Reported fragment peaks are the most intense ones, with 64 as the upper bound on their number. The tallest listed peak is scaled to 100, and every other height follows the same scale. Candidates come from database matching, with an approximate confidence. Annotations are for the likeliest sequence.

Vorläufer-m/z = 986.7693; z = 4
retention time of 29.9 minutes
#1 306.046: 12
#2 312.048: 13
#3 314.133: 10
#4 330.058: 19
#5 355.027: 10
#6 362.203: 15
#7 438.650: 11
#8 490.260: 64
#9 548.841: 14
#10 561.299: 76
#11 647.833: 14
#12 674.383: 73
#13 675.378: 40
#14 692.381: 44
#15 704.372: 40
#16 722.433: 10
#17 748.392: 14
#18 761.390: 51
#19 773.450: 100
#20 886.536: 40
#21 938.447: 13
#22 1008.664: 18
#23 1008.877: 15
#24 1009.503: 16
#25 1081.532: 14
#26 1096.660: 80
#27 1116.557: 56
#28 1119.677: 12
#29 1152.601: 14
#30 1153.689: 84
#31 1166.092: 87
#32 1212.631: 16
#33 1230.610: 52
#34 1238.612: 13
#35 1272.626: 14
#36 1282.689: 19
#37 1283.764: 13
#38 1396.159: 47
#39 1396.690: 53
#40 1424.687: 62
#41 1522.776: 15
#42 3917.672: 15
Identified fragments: y4 = 362.203, y6 = 490.260, y7 = 561.299, y8 = 674.383, y9 = 773.450, y10 = 886.536, y12 = 1096.660, y12^2 = 548.841, y13 = 1153.689, b8 = 692.381, b11 = 1009.503, b14^2 = 647.833, b15^2 = 704.372, b16^2 = 761.390, b22^2 = 1116.557, b23^2 = 1166.092, b24^2 = 1230.610, b27^2 = 1396.159, b28^2 = 1424.687, b25-17^2 = 1272.626
First choice: ARPPAGAAPGYLDGLNPEQREAVETTEGPLLVLAGAGTGK (confidence 90%)
Modifications: none | Formula: C172H279N49O57 | Cleavages seen: 16 of 39 | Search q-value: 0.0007 | Organism: Caulobacter vibrioides | Neutral mass: 3943.048 Da

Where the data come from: The sample originates from Caulobacter vibrioides NA1000. Cells lysed by pressure disruption, TCA/acetone protein precipitation, Lys-C/trypsin digestion, SCX fractionation, Fe-IMAC phosphopeptide enrichment; nano-LC C18 reversed phase, Q Exactive data-dependent MS/MS, positive mode. Sample conditions: strain: NA1000; material: cells; genotype: wild type; time: exponential phase; medium: PYE; extract: SCX fraction, IMAC phosphopeptide enrichment. enzyme=trypsin. These are HCD spectra acquired on Q Exactive.